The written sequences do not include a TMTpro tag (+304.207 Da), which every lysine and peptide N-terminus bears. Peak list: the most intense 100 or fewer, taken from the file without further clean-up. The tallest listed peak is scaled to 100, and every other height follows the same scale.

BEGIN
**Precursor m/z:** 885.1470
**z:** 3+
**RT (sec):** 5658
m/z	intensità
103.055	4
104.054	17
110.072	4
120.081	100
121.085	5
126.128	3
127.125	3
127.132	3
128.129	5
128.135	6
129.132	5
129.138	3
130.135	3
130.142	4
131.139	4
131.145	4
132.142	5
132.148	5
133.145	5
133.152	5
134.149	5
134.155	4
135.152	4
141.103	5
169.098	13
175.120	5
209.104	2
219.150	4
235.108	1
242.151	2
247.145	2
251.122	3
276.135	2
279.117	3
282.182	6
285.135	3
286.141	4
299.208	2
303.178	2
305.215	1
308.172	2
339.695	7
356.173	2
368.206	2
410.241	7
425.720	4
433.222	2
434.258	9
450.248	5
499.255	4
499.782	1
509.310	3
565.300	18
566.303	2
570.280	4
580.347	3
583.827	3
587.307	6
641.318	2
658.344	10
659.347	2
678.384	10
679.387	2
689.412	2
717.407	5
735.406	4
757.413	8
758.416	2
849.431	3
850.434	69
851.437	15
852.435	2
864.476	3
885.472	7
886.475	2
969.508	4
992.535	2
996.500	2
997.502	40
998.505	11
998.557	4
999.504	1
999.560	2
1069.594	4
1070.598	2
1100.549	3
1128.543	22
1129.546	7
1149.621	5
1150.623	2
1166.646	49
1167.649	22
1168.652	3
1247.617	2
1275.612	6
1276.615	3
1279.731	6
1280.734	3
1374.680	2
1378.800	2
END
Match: EMLGDFMFVIPALQVAHFQR [90%]
Modified residues: only the fixed ones | Elemental formula: C117[13C]7H190N28[15N]2O30S2 | Calculated mass: 2652.3881 Da | Mass error: +11.7 ppm | Matched intensity: 93% | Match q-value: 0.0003 | Protein: Pyrethroid hydrolase Ces2a (Ces2a, Q8QZR3) | Location: 408-427 | Species: Mus musculus | Residues the ladder does not order: L13-Q14
Ions assigned: imm M 104.054, imm H 110.072, imm F 120.081, imm F isotope 121.085, tag reporter 126.128, tag reporter 127.125, tag reporter 127.132, tag reporter 128.129, tag reporter 128.135, tag reporter 129.132, tag reporter 129.138, tag reporter 130.135, tag reporter 130.142, tag reporter 131.139, tag reporter 131.145, tag reporter 132.142, tag reporter 132.148, tag reporter 133.145, tag reporter 133.152, tag reporter 134.149, tag reporter 134.155, tag reporter 135.152, PA-CO internal 141.103, PA internal 169.098, y1 175.120, AH internal 209.104, FV-CO internal 219.150, LQ internal 242.151, FV internal 247.145, FM-CO internal 251.122, FQ internal 276.135, FM internal 279.117, IPA internal 282.182, HF internal 285.135, LGD internal 286.141, y2 303.178, tag ion 305.215, VAH internal 308.172, AHF internal 356.173, PALQ internal 410.241, y3-NH3 433.222, b1 434.258, y3 450.248, y8++ 499.782, PALQV internal 509.310, b2 565.300, b2 isotope 566.303, y4-NH3 570.280, PALQVA internal 580.347, y10++ 583.827, y4 587.307, y5-NH3 641.318, y5 658.344, y17+++ 659.347, b3 678.384, b3 isotope 679.387, b4 735.406, y6 757.413, y6 isotope 758.416, b5 850.434, b5 isotope 851.437, b5 2nd isotope 852.435, a6 969.508, b6 997.502, b6 isotope 998.505, y8 998.557, b6 2nd isotope 999.504, y8 isotope 999.560, y9 1069.594, y9 isotope 1070.598, a7 1100.549, b7 1128.543, b7 isotope 1129.546, y10-NH3 1149.621, y10-NH3 isotope 1150.623, y10 1166.646, y10 isotope 1167.649, y10 2nd isotope 1168.652, a8 1247.617, b8 1275.612, b8 isotope 1276.615, y11 1279.731, y11 isotope 1280.734, b9 1374.680, y12 1378.800

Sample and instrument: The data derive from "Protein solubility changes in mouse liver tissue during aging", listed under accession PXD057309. Species: Mus musculus. Conditions of this sample: run type: fraction series; material: liver; fraction: 22. Peptides were generated by digestion with trypsin. Mass spectrometer Orbitrap Exploris 480, fragmentation HCD.